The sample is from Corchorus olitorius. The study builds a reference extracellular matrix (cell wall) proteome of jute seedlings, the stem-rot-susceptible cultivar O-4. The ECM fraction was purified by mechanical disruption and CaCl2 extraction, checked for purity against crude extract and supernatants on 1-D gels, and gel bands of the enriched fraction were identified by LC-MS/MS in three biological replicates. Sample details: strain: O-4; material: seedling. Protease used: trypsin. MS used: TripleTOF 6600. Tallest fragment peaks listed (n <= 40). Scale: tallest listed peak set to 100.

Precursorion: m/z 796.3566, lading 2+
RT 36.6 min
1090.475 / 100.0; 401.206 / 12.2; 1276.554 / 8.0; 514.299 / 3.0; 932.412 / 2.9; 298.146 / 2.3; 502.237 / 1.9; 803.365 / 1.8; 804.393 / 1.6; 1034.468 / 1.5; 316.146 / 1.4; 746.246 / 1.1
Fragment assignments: y3 at 401.21, y4 at 514.30, y6 at 803.37, y7 at 932.41, y9 at 1090.48, y10 at 1276.55, b3 at 316.15, b4 at 502.24, b3-H2O at 298.15
Top candidate: DSIWGTEC[+57.0215]ELPER (99%)
Modified residues: carbamidomethylation on C8
Calculated mass: 1590.6984 Da
Precursor mass error: +0.1 ppm
Share of listed intensity explained: 97%
Bonds covered: 6 of 12
Taxon: Corchorus olitorius
Precursor neutral mass: 1590.699 Da